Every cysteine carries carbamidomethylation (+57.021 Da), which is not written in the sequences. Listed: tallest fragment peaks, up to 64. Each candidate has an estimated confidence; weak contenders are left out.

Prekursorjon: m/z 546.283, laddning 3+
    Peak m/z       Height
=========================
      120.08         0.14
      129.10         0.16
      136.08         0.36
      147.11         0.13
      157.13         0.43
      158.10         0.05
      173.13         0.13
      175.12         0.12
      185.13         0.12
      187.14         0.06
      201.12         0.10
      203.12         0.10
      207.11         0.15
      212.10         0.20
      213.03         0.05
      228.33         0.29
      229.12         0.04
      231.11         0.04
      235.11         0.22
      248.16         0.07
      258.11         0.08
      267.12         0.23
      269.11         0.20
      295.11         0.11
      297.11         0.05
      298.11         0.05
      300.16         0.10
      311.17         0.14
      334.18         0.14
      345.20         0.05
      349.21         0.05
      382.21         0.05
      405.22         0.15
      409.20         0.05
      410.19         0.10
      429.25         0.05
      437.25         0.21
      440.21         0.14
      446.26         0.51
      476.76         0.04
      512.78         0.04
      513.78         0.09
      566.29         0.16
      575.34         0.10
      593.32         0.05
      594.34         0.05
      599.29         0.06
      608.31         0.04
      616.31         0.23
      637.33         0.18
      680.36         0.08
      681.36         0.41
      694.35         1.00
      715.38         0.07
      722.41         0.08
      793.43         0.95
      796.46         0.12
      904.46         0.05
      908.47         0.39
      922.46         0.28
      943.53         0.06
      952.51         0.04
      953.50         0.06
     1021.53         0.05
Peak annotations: [(694.35, "y6"), (136.08, "Y immonium"), (922.46, "y8"), (616.31, "b6"), (235.11, "b2"), (437.25, "y3"), (212.10, "internal PN"), (637.33, "y5"), (566.29, "y4"), (207.11, "a2"), (405.22, "b4"), (440.21, "internal PNVE"), (334.18, "b3"), (311.17, "internal PNV"), (175.12, "y1"), (201.12, "internal VE-CO"), (258.11, "internal GAE"), (715.38, "b7"), (599.29, "b6-NH3"), (1021.53, "y9"), (382.21, "internal VAPN"), (904.46, "y8-H2O"), (229.12, "internal VE")]
Proposed sequence: YAVAPNVEVGAEYVR
Match confidence: 99%
Chemical formula: C74H113N19O23; Intensity explained: 41%; Backbone bonds with an ion: 10 of 14; Organism: Kingella kingae; Measured neutral mass: 1635.827 Da

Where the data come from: Sample species: Kingella kingae PYKK081. The sample: strain: KK03; genotype: wild type; material: purified type IV pili; medium: chocolate agar. Digest: trypsin. MS/MS acquired on Orbitrap Exploris 480.